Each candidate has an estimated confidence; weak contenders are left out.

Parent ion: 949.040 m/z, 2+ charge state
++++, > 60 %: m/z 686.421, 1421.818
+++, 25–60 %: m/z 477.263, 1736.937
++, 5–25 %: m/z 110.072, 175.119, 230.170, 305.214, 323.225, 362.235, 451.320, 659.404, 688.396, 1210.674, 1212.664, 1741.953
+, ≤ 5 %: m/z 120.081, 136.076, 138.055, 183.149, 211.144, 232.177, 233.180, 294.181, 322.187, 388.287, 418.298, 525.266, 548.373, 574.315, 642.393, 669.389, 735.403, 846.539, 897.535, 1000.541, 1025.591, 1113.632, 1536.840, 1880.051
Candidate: [+304.2071]-GDPLPIQADPLTVTR
P(correct): 0.99
Molecular formula: C78[13C]7H142N20[15N]2O26; Monoisotopic mass: 1896.0641 Da; Explained intensity: 52%; Bonds covered: 9 of 14; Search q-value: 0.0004; Protein's organism: Python bivittatus; Observed mass: 1896.065 Da
Ion assignments: y1 at 175.119, internal PL-CO at 183.149, internal PL at 211.144, intact tag at 305.214, b1 at 362.235, b2 at 477.263, internal PIQAD at 525.266, b3 at 574.315, b4-H2O at 669.389, y6 at 686.421, b6 at 897.535, y9 at 1000.541, b7 at 1025.591, y10 at 1113.632, y11 at 1210.674

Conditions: The biological source of the sample is Python bivittatus. Conditions of this sample: material: heart ventricle tissue; mixed: pooled feeding timepoints (TMT multiplex). Proteins were proteolysed with trypsin. The measurements were made on Q Exactive HF-X. Fragment m/z values are singly charged equivalents where a charge could be assigned, and as recorded otherwise.